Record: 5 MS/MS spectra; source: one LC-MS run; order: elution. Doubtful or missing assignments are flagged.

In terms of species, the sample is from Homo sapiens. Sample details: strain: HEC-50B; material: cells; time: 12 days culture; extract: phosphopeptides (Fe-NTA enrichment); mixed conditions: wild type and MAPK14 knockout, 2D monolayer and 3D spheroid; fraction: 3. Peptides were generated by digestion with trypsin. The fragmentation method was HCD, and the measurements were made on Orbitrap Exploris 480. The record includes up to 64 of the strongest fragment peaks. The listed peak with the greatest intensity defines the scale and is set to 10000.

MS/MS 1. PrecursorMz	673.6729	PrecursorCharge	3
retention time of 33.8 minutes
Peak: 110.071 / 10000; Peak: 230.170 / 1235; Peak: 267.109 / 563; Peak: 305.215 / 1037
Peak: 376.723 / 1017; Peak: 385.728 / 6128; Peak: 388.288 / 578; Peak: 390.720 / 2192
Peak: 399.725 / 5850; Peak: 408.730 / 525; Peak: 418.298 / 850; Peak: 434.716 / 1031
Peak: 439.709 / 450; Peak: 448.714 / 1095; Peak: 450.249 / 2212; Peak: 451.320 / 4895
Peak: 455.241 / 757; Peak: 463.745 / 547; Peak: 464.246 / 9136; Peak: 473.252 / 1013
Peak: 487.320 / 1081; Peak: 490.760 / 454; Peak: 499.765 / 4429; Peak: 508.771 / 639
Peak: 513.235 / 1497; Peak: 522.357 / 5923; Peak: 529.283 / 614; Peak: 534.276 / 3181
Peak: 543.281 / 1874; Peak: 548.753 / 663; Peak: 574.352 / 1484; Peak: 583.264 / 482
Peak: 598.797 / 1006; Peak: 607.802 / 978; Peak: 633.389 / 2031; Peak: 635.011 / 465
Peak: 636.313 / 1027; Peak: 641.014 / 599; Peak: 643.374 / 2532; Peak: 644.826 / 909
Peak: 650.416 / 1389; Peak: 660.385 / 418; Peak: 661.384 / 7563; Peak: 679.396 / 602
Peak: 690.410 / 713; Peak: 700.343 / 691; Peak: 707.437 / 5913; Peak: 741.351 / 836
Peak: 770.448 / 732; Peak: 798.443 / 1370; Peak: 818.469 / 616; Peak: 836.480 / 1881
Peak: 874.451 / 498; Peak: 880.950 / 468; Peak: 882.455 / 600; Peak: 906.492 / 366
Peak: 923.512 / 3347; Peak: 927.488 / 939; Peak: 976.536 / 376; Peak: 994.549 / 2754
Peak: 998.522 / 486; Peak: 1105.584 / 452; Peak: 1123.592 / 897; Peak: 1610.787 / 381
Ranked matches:
1. [+304.2071]-LS[+79.9663]SSHEASEGQAK[+304.2071]	0.70
2. [+304.2071]-LSS[+79.9663]SHEASEGQAK[+304.2071]	0.20
3. [+304.2071]-LSSS[+79.9663]HEASEGQAK[+304.2071]	0.05
Labelled peaks (best match):
Peak: 110.071 / 10000 "imm(H)"; Peak: 230.170 / 1235 "unknown"; Peak: 267.109 / 563 "internal-HE"; Peak: 305.215 / 1037 "whole tag"
Peak: 376.723 / 1017 "unknown"; Peak: 385.728 / 6128 "unknown"; Peak: 388.288 / 578 "unknown"; Peak: 390.720 / 2192 "unknown"
Peak: 399.725 / 5850 "b5-H3PO4++"; Peak: 408.730 / 525 "unknown"; Peak: 418.298 / 850 "b1"; Peak: 434.716 / 1031 "unknown"
Peak: 439.709 / 450 "b5-H2O++"; Peak: 448.714 / 1095 "b5++"; Peak: 450.249 / 2212 "unknown"; Peak: 451.320 / 4895 "y1"
Peak: 455.241 / 757 "unknown"; Peak: 463.745 / 547 "unknown"; Peak: 464.246 / 9136 "b6-H3PO4++"; Peak: 473.252 / 1013 "unknown"
Peak: 487.320 / 1081 "b2-H3PO4"; Peak: 490.760 / 454 "unknown"; Peak: 499.765 / 4429 "b7-H3PO4++"; Peak: 508.771 / 639 "unknown"
Peak: 513.235 / 1497 "b6++"; Peak: 522.357 / 5923 "y2"; Peak: 529.283 / 614 "unknown"; Peak: 534.276 / 3181 "unknown"
Peak: 543.281 / 1874 "b8-H3PO4++"; Peak: 548.753 / 663 "b7++"; Peak: 574.352 / 1484 "b3-H3PO4"; Peak: 583.264 / 482 "b8-H2O++"
Peak: 598.797 / 1006 "unknown"; Peak: 607.802 / 978 "b9-H3PO4++"; Peak: 633.389 / 2031 "y3-NH3"; Peak: 635.011 / 465 "unknown"
Peak: 636.313 / 1027 "b10-H3PO4++"; Peak: 641.014 / 599 "precursor-H3PO4+++"; Peak: 643.374 / 2532 "unknown"; Peak: 644.826 / 909 "unknown"
Peak: 650.416 / 1389 "y3"; Peak: 660.385 / 418 "unknown"; Peak: 661.384 / 7563 "b4-H3PO4"; Peak: 679.396 / 602 "unknown"
Peak: 690.410 / 713 "y4-NH3"; Peak: 700.343 / 691 "b11-H3PO4++"; Peak: 707.437 / 5913 "y4"; Peak: 741.351 / 836 "b4-H2O"
Peak: 770.448 / 732 "unknown"; Peak: 798.443 / 1370 "b5-H3PO4"; Peak: 818.469 / 616 "y5-H2O"; Peak: 836.480 / 1881 "y5"
Peak: 874.451 / 498 "unknown"; Peak: 880.950 / 468 "unknown"; Peak: 882.455 / 600 "unknown"; Peak: 906.492 / 366 "y6-NH3"
Peak: 923.512 / 3347 "y6"; Peak: 927.488 / 939 "b6-H3PO4"; Peak: 976.536 / 376 "y7-H2O"; Peak: 994.549 / 2754 "y7"
Peak: 998.522 / 486 "b7-H3PO4"; Peak: 1105.584 / 452 "y8-H2O"; Peak: 1123.592 / 897 "y8"; Peak: 1610.787 / 381 "unknown"

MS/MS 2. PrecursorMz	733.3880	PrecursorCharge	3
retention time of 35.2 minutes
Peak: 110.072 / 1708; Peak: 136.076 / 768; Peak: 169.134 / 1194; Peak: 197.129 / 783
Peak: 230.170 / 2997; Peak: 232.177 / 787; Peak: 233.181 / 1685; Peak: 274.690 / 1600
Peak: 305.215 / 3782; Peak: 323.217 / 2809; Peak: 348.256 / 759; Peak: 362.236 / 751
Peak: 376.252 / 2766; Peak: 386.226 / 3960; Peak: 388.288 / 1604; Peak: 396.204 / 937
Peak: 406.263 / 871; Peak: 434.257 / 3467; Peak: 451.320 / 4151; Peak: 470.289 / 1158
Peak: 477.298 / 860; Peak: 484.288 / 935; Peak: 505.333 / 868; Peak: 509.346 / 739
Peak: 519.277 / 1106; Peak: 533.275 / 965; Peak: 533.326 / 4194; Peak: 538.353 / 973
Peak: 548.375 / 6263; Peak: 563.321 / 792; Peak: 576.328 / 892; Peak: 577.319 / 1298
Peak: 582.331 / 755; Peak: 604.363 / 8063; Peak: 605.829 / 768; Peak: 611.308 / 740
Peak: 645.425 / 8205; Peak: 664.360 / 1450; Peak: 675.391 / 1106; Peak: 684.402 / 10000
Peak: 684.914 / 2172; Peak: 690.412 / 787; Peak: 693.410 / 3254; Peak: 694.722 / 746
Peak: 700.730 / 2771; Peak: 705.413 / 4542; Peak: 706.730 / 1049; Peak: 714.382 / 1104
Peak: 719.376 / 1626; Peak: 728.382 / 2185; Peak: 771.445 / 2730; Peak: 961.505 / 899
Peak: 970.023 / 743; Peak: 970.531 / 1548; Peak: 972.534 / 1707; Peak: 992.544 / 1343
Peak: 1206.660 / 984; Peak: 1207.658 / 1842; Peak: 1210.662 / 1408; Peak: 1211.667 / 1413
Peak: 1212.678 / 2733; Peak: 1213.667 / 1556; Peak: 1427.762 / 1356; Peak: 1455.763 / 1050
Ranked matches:
1. [+304.2071]-RS[+79.9663]PGSPVGEGTGSPPK[+304.2071]	0.75
2. [+304.2071]-RSPGS[+79.9663]PVGEGTGSPPK[+304.2071]	0.20
Labelled peaks (best match):
Peak: 110.072 / 1708 "unknown"; Peak: 136.076 / 768 "unknown"; Peak: 169.134 / 1194 "unknown"; Peak: 197.129 / 783 "unknown"
Peak: 230.170 / 2997 "unknown"; Peak: 232.177 / 787 "unknown"; Peak: 233.181 / 1685 "unknown"; Peak: 274.690 / 1600 "y2++"
Peak: 305.215 / 3782 "whole tag"; Peak: 323.217 / 2809 "y3++"; Peak: 348.256 / 759 "unknown"; Peak: 362.236 / 751 "unknown"
Peak: 376.252 / 2766 "unknown"; Peak: 386.226 / 3960 "b5-H3PO4++"; Peak: 388.288 / 1604 "unknown"; Peak: 396.204 / 937 "unknown"
Peak: 406.263 / 871 "unknown"; Peak: 434.257 / 3467 "unknown"; Peak: 451.320 / 4151 "y1"; Peak: 470.289 / 1158 "unknown"
Peak: 477.298 / 860 "unknown"; Peak: 484.288 / 935 "b7-H3PO4++"; Peak: 505.333 / 868 "unknown"; Peak: 509.346 / 739 "unknown"
Peak: 519.277 / 1106 "unknown"; Peak: 533.275 / 965 "b7++"; Peak: 533.326 / 4194 "unknown"; Peak: 538.353 / 973 "unknown"
Peak: 548.375 / 6263 "y2"; Peak: 563.321 / 792 "unknown"; Peak: 576.328 / 892 "unknown"; Peak: 577.319 / 1298 "b9-H3PO4++"
Peak: 582.331 / 755 "unknown"; Peak: 604.363 / 8063 "unknown"; Peak: 605.829 / 768 "b10-H3PO4++"; Peak: 611.308 / 740 "unknown"
Peak: 645.425 / 8205 "y3"; Peak: 664.360 / 1450 "unknown"; Peak: 675.391 / 1106 "unknown"; Peak: 684.402 / 10000 "unknown"
Peak: 684.914 / 2172 "unknown"; Peak: 690.412 / 787 "unknown"; Peak: 693.410 / 3254 "unknown"; Peak: 694.722 / 746 "unknown"
Peak: 700.730 / 2771 "precursor-H3PO4+++"; Peak: 705.413 / 4542 "unknown"; Peak: 706.730 / 1049 "unknown"; Peak: 714.382 / 1104 "unknown"
Peak: 719.376 / 1626 "unknown"; Peak: 728.382 / 2185 "b13-H3PO4++"; Peak: 771.445 / 2730 "b5-H3PO4"; Peak: 961.505 / 899 "unknown"
Peak: 970.023 / 743 "unknown"; Peak: 970.531 / 1548 "unknown"; Peak: 972.534 / 1707 "unknown"; Peak: 992.544 / 1343 "unknown"
Peak: 1206.660 / 984 "unknown"; Peak: 1207.658 / 1842 "unknown"; Peak: 1210.662 / 1408 "b10-H3PO4"; Peak: 1211.667 / 1413 "b10-H3PO4 isotope"
Peak: 1212.678 / 2733 "unknown"; Peak: 1213.667 / 1556 "unknown"; Peak: 1427.762 / 1356 "unknown"; Peak: 1455.763 / 1050 "b13-H3PO4"

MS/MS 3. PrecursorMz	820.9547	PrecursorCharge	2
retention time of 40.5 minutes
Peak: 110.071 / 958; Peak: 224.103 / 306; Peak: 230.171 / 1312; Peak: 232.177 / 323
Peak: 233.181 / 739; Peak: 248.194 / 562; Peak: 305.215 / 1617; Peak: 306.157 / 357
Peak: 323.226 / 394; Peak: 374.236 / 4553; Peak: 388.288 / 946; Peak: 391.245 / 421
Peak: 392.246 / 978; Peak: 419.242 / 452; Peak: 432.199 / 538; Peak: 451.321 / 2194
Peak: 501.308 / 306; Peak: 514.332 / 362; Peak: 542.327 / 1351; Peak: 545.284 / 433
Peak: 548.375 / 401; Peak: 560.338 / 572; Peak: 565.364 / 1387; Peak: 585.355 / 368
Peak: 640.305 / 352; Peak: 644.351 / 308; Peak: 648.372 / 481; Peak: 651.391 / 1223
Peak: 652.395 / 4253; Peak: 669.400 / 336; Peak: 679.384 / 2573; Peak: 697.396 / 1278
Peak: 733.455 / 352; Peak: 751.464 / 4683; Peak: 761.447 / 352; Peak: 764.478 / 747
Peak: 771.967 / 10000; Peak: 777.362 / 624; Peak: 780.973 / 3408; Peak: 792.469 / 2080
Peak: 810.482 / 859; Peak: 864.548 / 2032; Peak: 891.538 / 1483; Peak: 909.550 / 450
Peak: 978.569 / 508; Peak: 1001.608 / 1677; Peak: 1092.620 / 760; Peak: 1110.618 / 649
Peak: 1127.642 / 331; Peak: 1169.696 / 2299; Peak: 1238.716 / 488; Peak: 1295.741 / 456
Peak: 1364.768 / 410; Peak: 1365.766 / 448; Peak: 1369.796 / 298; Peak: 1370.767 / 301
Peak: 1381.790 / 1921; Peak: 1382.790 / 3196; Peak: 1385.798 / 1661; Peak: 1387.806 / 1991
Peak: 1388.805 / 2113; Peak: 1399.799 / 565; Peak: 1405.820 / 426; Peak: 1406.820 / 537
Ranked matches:
1. [+304.2071]-S[+79.9663]PAHIVSNK[+304.2071]	0.99
Labelled peaks:
Peak: 110.071 / 958 "imm(H)"; Peak: 224.103 / 306 "unknown"; Peak: 230.171 / 1312 "unknown"; Peak: 232.177 / 323 "unknown"
Peak: 233.181 / 739 "unknown"; Peak: 248.194 / 562 "unknown"; Peak: 305.215 / 1617 "whole tag"; Peak: 306.157 / 357 "internal-PAH"
Peak: 323.226 / 394 "unknown"; Peak: 374.236 / 4553 "unknown"; Peak: 388.288 / 946 "unknown"; Peak: 391.245 / 421 "unknown"
Peak: 392.246 / 978 "unknown"; Peak: 419.242 / 452 "internal-PAHI"; Peak: 432.199 / 538 "unknown"; Peak: 451.321 / 2194 "y1"
Peak: 501.308 / 306 "y6++"; Peak: 514.332 / 362 "unknown"; Peak: 542.327 / 1351 "b3-H3PO4"; Peak: 545.284 / 433 "unknown"
Peak: 548.375 / 401 "unknown"; Peak: 560.338 / 572 "unknown"; Peak: 565.364 / 1387 "y2"; Peak: 585.355 / 368 "y8++"
Peak: 640.305 / 352 "b3"; Peak: 644.351 / 308 "unknown"; Peak: 648.372 / 481 "unknown"; Peak: 651.391 / 1223 "unknown"
Peak: 652.395 / 4253 "y3"; Peak: 669.400 / 336 "unknown"; Peak: 679.384 / 2573 "b4-H3PO4"; Peak: 697.396 / 1278 "unknown"
Peak: 733.455 / 352 "y4-H2O"; Peak: 751.464 / 4683 "y4"; Peak: 761.447 / 352 "unknown"; Peak: 764.478 / 747 "unknown"
Peak: 771.967 / 10000 "precursor-H3PO4++"; Peak: 777.362 / 624 "b4"; Peak: 780.973 / 3408 "unknown"; Peak: 792.469 / 2080 "b5-H3PO4"
Peak: 810.482 / 859 "unknown"; Peak: 864.548 / 2032 "y5"; Peak: 891.538 / 1483 "b6-H3PO4"; Peak: 909.550 / 450 "unknown"
Peak: 978.569 / 508 "b7-H3PO4"; Peak: 1001.608 / 1677 "y6"; Peak: 1092.620 / 760 "b8-H3PO4"; Peak: 1110.618 / 649 "unknown"
Peak: 1127.642 / 331 "unknown"; Peak: 1169.696 / 2299 "y8"; Peak: 1238.716 / 488 "unknown"; Peak: 1295.741 / 456 "unknown"
Peak: 1364.768 / 410 "unknown"; Peak: 1365.766 / 448 "unknown"; Peak: 1369.796 / 298 "unknown"; Peak: 1370.767 / 301 "unknown"
Peak: 1381.790 / 1921 "unknown"; Peak: 1382.790 / 3196 "unknown"; Peak: 1385.798 / 1661 "unknown"; Peak: 1387.806 / 1991 "unknown"
Peak: 1388.805 / 2113 "unknown"; Peak: 1399.799 / 565 "unknown"; Peak: 1405.820 / 426 "unknown"; Peak: 1406.820 / 537 "unknown"

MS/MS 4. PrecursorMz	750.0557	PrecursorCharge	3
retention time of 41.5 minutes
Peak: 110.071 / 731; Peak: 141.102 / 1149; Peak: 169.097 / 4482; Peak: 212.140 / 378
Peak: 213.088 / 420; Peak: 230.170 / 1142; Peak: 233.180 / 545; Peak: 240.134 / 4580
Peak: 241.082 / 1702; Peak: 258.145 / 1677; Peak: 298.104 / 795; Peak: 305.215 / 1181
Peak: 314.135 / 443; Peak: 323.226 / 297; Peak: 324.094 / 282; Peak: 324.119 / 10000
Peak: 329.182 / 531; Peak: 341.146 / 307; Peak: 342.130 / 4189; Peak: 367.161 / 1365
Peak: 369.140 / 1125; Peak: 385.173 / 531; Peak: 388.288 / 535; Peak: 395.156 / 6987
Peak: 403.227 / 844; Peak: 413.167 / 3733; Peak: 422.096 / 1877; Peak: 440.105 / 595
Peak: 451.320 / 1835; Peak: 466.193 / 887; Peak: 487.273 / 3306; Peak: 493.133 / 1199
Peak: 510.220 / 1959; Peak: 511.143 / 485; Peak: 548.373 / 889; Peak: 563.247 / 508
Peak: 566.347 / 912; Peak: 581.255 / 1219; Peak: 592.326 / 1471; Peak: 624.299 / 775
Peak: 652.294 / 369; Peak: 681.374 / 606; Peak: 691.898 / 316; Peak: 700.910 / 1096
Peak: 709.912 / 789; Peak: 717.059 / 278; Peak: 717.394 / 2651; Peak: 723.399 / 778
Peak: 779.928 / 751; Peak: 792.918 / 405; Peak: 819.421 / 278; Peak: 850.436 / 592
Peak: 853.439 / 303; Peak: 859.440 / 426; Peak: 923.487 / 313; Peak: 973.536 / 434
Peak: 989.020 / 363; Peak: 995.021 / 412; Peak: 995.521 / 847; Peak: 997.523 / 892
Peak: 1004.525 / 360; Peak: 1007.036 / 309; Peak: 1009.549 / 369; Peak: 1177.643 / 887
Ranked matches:
1. [+304.2071]-TADGRVS[+79.9663]PAGGTLDDK[+304.2071]	0.90
Labelled peaks:
Peak: 110.071 / 731 "unknown"; Peak: 141.102 / 1149 "unknown"; Peak: 169.097 / 4482 "unknown"; Peak: 212.140 / 378 "unknown"
Peak: 213.088 / 420 "unknown"; Peak: 230.170 / 1142 "unknown"; Peak: 233.180 / 545 "unknown"; Peak: 240.134 / 4580 "unknown"
Peak: 241.082 / 1702 "unknown"; Peak: 258.145 / 1677 "unknown"; Peak: 298.104 / 795 "unknown"; Peak: 305.215 / 1181 "whole tag"
Peak: 314.135 / 443 "unknown"; Peak: 323.226 / 297 "unknown"; Peak: 324.094 / 282 "unknown"; Peak: 324.119 / 10000 "unknown"
Peak: 329.182 / 531 "unknown"; Peak: 341.146 / 307 "unknown"; Peak: 342.130 / 4189 "unknown"; Peak: 367.161 / 1365 "unknown"
Peak: 369.140 / 1125 "unknown"; Peak: 385.173 / 531 "unknown"; Peak: 388.288 / 535 "unknown"; Peak: 395.156 / 6987 "unknown"
Peak: 403.227 / 844 "b5++"; Peak: 413.167 / 3733 "unknown"; Peak: 422.096 / 1877 "unknown"; Peak: 440.105 / 595 "unknown"
Peak: 451.320 / 1835 "y1"; Peak: 466.193 / 887 "unknown"; Peak: 487.273 / 3306 "b7-H3PO4++"; Peak: 493.133 / 1199 "unknown"
Peak: 510.220 / 1959 "unknown"; Peak: 511.143 / 485 "unknown"; Peak: 548.373 / 889 "unknown"; Peak: 563.247 / 508 "unknown"
Peak: 566.347 / 912 "y2"; Peak: 581.255 / 1219 "unknown"; Peak: 592.326 / 1471 "b3"; Peak: 624.299 / 775 "unknown"
Peak: 652.294 / 369 "unknown"; Peak: 681.374 / 606 "y3"; Peak: 691.898 / 316 "unknown"; Peak: 700.910 / 1096 "unknown"
Peak: 709.912 / 789 "unknown"; Peak: 717.059 / 278 "unknown"; Peak: 717.394 / 2651 "precursor-H3PO4+++"; Peak: 723.399 / 778 "unknown"
Peak: 779.928 / 751 "y13-H3PO4++"; Peak: 792.918 / 405 "b14-H3PO4++"; Peak: 819.421 / 278 "unknown"; Peak: 850.436 / 592 "b15-H3PO4++"
Peak: 853.439 / 303 "unknown"; Peak: 859.440 / 426 "unknown"; Peak: 923.487 / 313 "unknown"; Peak: 973.536 / 434 "b7-H3PO4"
Peak: 989.020 / 363 "unknown"; Peak: 995.021 / 412 "unknown"; Peak: 995.521 / 847 "unknown"; Peak: 997.523 / 892 "unknown"
Peak: 1004.525 / 360 "unknown"; Peak: 1007.036 / 309 "unknown"; Peak: 1009.549 / 369 "y7"; Peak: 1177.643 / 887 "y9"

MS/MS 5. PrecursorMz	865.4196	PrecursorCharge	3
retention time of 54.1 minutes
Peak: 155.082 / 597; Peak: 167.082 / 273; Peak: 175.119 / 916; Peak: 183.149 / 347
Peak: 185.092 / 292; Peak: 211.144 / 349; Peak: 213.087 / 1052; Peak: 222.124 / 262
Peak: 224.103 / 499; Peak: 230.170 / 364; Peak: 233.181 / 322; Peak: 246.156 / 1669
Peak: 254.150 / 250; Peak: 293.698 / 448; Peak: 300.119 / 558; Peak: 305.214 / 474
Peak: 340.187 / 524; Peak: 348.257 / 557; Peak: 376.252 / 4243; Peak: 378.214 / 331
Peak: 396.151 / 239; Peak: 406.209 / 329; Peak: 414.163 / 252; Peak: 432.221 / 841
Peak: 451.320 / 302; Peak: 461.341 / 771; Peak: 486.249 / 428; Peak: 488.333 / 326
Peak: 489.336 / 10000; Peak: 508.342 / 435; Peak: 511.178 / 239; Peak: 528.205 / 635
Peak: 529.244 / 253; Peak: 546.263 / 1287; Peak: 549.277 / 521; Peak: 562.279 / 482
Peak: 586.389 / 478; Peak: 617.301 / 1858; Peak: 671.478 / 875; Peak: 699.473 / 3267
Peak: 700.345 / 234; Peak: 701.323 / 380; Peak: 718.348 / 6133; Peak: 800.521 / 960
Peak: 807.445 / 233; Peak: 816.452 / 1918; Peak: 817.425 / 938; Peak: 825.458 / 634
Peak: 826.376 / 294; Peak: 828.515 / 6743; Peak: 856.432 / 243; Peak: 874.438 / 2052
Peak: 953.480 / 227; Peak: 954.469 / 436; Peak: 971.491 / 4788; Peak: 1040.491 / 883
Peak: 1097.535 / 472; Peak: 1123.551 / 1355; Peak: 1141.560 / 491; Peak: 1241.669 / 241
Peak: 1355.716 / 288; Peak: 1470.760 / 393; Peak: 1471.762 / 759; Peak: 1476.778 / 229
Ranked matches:
1. [+304.2071]-ALPLEPDSGGNTS[+79.9663]PGVTANGEAR	0.95
2. [+304.2071]-ALPLEPDSGGNT[+79.9663]SPGVTANGEAR	0.05
Labelled peaks (best match):
Peak: 155.082 / 597 "internal-PG"; Peak: 167.082 / 273 "unknown"; Peak: 175.119 / 916 "y1"; Peak: 183.149 / 347 "internal-LP-CO"
Peak: 185.092 / 292 "internal-PD-CO"; Peak: 211.144 / 349 "internal-LP"; Peak: 213.087 / 1052 "internal-PD"; Peak: 222.124 / 262 "unknown"
Peak: 224.103 / 499 "unknown"; Peak: 230.170 / 364 "unknown"; Peak: 233.181 / 322 "unknown"; Peak: 246.156 / 1669 "y2"
Peak: 254.150 / 250 "internal-PGV"; Peak: 293.698 / 448 "unknown"; Peak: 300.119 / 558 "internal-PDS"; Peak: 305.214 / 474 "whole tag"
Peak: 340.187 / 524 "internal-PLE"; Peak: 348.257 / 557 "a1"; Peak: 376.252 / 4243 "b1"; Peak: 378.214 / 331 "unknown"
Peak: 396.151 / 239 "unknown"; Peak: 406.209 / 329 "unknown"; Peak: 414.163 / 252 "internal-PDSGG"; Peak: 432.221 / 841 "y4"
Peak: 451.320 / 302 "unknown"; Peak: 461.341 / 771 "a2"; Peak: 486.249 / 428 "y10++"; Peak: 488.333 / 326 "unknown"
Peak: 489.336 / 10000 "b2"; Peak: 508.342 / 435 "unknown"; Peak: 511.178 / 239 "unknown"; Peak: 528.205 / 635 "internal-PDSGGN"
Peak: 529.244 / 253 "unknown"; Peak: 546.263 / 1287 "y5"; Peak: 549.277 / 521 "unknown"; Peak: 562.279 / 482 "unknown"
Peak: 586.389 / 478 "b3"; Peak: 617.301 / 1858 "y6"; Peak: 671.478 / 875 "a4"; Peak: 699.473 / 3267 "b4"
Peak: 700.345 / 234 "y7-H2O"; Peak: 701.323 / 380 "y7-NH3"; Peak: 718.348 / 6133 "y7"; Peak: 800.521 / 960 "a5"
Peak: 807.445 / 233 "unknown"; Peak: 816.452 / 1918 "unknown"; Peak: 817.425 / 938 "unknown"; Peak: 825.458 / 634 "unknown"
Peak: 826.376 / 294 "unknown"; Peak: 828.515 / 6743 "b5"; Peak: 856.432 / 243 "y9-H2O"; Peak: 874.438 / 2052 "y9"
Peak: 953.480 / 227 "y10-H2O"; Peak: 954.469 / 436 "y10-NH3"; Peak: 971.491 / 4788 "y10"; Peak: 1040.491 / 883 "unknown"
Peak: 1097.535 / 472 "unknown"; Peak: 1123.551 / 1355 "unknown"; Peak: 1141.560 / 491 "y12-H3PO4"; Peak: 1241.669 / 241 "b10"
Peak: 1355.716 / 288 "b11"; Peak: 1470.760 / 393 "unknown"; Peak: 1471.762 / 759 "unknown"; Peak: 1476.778 / 229 "unknown"